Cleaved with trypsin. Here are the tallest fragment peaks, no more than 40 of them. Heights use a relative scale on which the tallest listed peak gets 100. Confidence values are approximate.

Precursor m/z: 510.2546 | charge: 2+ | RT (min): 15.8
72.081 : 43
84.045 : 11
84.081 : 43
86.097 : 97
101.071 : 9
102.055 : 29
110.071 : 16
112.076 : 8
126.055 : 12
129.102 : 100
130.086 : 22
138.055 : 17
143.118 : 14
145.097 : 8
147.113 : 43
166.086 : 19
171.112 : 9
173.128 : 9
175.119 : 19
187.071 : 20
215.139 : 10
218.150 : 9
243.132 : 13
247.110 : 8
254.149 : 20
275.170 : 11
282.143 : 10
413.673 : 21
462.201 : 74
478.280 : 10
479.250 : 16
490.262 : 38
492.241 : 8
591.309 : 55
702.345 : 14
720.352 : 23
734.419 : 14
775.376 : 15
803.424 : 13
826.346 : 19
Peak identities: 129.102 -> y1-H2O, 86.097 -> imm. L/I, 591.309 -> y7, 147.113 -> y1, 84.081 -> imm. K-NH3, 490.262 -> y6, 102.055 -> a1, 720.352 -> y8, 130.086 -> y1-NH3, 187.071 -> b2, 702.345 -> y8-H2O, 84.045 -> imm. E-H2O, 275.170 -> y3, 282.143 -> b3-H2O, 218.150 -> y2
Possible sequences:
1) EGLETGGTGAK 0.99
Molecular formula: C41H70N12O18 | Monoisotopic mass: 1018.4931 Da | Error: +1.5 ppm | Intensity explained: 55% | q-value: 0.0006 | Precursor neutral mass: 1018.495 Da